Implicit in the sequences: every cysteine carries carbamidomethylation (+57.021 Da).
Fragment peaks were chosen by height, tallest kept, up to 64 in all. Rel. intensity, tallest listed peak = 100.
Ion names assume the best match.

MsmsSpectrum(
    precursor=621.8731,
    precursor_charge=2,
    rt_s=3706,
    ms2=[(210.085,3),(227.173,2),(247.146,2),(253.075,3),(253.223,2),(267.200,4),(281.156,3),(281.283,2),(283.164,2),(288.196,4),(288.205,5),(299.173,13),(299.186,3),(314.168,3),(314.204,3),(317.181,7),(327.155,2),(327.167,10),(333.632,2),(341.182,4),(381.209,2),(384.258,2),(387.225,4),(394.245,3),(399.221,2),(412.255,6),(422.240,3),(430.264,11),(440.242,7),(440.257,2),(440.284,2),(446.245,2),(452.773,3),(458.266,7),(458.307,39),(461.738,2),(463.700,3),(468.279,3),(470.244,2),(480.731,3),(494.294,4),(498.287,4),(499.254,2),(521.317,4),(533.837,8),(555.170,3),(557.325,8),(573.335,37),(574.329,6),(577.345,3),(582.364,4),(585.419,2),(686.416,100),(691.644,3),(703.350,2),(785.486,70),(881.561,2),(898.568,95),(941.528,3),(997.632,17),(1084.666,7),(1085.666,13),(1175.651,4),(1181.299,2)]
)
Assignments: y2 +LR (288.205), y4 +GL (458.307), y5 +D (573.335), y6 +I (686.416), y7 +V (785.486), y8 +L (898.568), y9 +V (997.632), y10 +S (1084.666), b5 (458.266), b6 +V (557.325), y3-NH3 (384.258), y10-H2O++ (533.837), y11-H2O++ (577.345), b4-H2O (327.167), a5 (430.264), internal LL (227.173), internal SSVL (387.225), internal IDGL (399.221)
Best match: ASSVLVIDGLLR (very high, 99%)
PTMs: none
Formula: C55H99N15O17
Precursor mass error: -2.2 ppm
Cleavages seen: 8 of 11
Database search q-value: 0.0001
Protein match: Glucagon receptor (GCGR, P47871)
Position in protein: 188-199

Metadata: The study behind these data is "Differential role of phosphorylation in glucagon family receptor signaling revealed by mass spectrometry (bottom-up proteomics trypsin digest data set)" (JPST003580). Taxonomy: Homo sapiens. The proteins had been digested by trypsin.